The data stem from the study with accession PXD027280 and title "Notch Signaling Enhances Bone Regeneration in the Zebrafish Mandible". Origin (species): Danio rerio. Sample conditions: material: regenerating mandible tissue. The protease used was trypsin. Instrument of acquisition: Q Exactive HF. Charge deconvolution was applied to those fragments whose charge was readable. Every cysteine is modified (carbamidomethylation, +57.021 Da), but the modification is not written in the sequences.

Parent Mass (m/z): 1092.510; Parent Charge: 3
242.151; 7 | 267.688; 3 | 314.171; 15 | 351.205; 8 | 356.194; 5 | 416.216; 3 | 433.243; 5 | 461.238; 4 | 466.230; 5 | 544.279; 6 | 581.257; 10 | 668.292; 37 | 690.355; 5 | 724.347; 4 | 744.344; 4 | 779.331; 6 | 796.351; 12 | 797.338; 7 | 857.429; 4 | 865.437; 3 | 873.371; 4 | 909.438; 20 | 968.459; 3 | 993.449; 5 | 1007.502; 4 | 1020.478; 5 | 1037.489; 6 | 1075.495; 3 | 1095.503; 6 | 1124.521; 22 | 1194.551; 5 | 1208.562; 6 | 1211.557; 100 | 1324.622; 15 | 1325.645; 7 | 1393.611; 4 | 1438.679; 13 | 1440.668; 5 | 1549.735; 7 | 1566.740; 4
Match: AELFTQSCSALDSWLQNISSQLQSDDFGK - firm, 99%
Modified residues: only the fixed ones; Theoretical neutral mass: 3274.5088 Da; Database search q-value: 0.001; Protein's organism: Danio rerio; Precursor neutral mass: 3274.508 Da; Order not shown by the fragments: A1-L3, T5-Q6, S7-L11, D12-L15, F27-K29
Explained peaks:
y3: 351.205
y4: 466.230
y5: 581.257
y6: 668.292
y7: 796.351
y8: 909.438
y9: 1037.489
y10: 1124.521
y11: 1211.557
y12: 1324.622
y13: 1438.679
y14: 1566.740
b3: 314.171
b4: 461.238
b6: 690.355
b11: 1208.562
y7-NH3: 779.331
y17-NH3^2: 968.459
b5-H2O: 544.279
b13-NH3: 1393.611
a4: 433.243
int(LQ): 242.151
int(LQN): 356.194
int(ISSQ): 416.216